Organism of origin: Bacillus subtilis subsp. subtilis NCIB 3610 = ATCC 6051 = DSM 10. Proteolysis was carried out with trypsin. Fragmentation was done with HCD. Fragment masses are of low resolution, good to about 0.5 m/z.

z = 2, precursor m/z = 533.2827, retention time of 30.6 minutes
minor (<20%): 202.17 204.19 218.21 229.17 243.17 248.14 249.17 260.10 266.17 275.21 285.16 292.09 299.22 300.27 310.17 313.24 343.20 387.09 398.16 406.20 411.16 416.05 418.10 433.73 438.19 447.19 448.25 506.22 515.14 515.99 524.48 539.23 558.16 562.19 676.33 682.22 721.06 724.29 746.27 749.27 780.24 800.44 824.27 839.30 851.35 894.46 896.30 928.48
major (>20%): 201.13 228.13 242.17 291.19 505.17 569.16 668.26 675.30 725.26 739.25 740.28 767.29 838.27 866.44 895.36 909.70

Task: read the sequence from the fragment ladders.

The precursor m/z of 533.2827 at charge 2+ translates to a neutral mass of 1064.551 Da.

The y ions, taken from the C-terminus, build up from water plus a proton (19.018):
y2 204.19: +185.17 = a gap (could be A + N, or G + K/Q, in either order)
y3 291.19: +87.00 = S
y4 406.20: +115.01 = D
y5 569.16: +162.96 = Y
y6 682.22: +113.06 = L/I
y7 739.25: +57.03 = G
y8 838.27: +99.02 = V
y9 909.70: +71.43 = A
Remaining mass between the last y ion and MH+: 155.86 = a gap (could be R, or G + V, in either order)

That gives [155.86]AVGLYDS[185.17]; these steps do not settle the rest. Any L could be I.

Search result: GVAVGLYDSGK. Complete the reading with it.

Gap 155.86 -> GV (156.090)
Gap 185.17 -> GK (185.116)
Peptide mass: 1064.550 Da (calculated).

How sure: very strong
Fragment annotation: [(204.19, "y2"), (228.13, "b3"), (285.16, "y5(2+)"), (291.19, "y3"), (299.22, "a4"), (310.17, "b4-17"), (406.20, "y4"), (524.48, "prec-18(2+)"), (569.16, "y5"), (682.22, "y6"), (739.25, "y7"), (740.28, "y7 isotope"), (838.27, "y8"), (839.30, "y8 isotope"), (909.70, "y9")]